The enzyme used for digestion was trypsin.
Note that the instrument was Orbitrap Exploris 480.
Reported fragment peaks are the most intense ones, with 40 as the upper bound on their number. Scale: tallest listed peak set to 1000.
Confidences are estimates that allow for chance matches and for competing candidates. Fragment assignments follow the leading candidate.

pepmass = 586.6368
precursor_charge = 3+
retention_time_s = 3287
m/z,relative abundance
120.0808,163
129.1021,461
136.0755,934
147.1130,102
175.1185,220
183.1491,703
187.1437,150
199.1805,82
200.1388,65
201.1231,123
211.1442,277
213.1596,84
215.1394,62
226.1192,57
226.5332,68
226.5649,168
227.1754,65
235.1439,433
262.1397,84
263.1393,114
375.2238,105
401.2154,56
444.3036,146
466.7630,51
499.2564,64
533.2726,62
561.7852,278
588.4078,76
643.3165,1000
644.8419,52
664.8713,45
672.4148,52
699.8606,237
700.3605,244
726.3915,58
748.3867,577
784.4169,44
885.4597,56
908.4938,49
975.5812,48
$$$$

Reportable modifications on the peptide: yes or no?
None to report.

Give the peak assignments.
175.1185 → y1
444.3036 → y3
401.2154 → y8 2+
533.2726 → y10 2+
561.7852 → y11 2+
643.3165 → y12 2+
699.8606 → y13 2+
748.3867 → y14 2+
499.2564 → y14 3+
263.1393 → b2
726.3915 → y7-H2O
784.4169 → y8-NH3
885.4597 → y9-NH3
235.1439 → a2
183.1491 → internal-PI-CO
211.1442 → internal-PI
136.0755 → imm Y
700.3605 → y13 2+ isotope

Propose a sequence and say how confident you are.
VYPIYGYTGGGADLRR (firm, 99%)